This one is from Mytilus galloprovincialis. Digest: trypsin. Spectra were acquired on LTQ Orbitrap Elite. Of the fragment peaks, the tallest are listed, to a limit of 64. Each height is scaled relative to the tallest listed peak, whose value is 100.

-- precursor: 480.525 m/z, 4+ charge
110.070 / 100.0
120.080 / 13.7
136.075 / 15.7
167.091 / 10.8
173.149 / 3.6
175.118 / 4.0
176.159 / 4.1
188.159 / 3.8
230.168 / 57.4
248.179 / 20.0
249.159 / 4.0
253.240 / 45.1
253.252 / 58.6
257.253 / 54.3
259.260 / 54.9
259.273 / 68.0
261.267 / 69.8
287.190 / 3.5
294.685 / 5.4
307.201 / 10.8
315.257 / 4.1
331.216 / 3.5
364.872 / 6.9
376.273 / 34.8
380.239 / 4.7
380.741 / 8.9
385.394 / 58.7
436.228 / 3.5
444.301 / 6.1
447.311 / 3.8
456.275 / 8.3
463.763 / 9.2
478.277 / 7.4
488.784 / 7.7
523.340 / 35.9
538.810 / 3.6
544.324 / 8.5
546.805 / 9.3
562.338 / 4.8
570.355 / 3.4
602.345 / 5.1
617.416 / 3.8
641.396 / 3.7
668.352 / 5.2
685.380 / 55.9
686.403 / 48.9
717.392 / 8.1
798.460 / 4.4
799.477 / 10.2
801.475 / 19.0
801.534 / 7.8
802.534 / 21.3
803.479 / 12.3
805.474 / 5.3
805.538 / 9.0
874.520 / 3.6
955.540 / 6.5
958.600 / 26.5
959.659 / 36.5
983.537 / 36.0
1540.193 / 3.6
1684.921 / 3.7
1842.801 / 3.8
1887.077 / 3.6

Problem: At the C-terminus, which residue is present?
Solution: Residue: lysine (K).

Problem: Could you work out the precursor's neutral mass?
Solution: First m/z − 1.00728, then × 4: 1918.071 Da.

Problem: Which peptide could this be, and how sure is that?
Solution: [TMT6plex]-RSPN[Deamidated]LQGHIYFK[TMT6plex]
Confidence in the match: 0.98

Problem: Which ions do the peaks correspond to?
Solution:
- immonium H, 110.070
- immonium F, 120.080
- immonium Y, 136.075
- whole tag, 230.168
- y1, 376.273
- internal LQGH, 436.228
- b2-NH3, 456.275
- b6++, 463.763
- y2, 523.340
- b3, 570.355
- b4-NH3, 668.352
- b4, 685.380
- y3, 686.403
- b5, 798.460
- y4, 799.477
- a7, 955.540
- b7, 983.537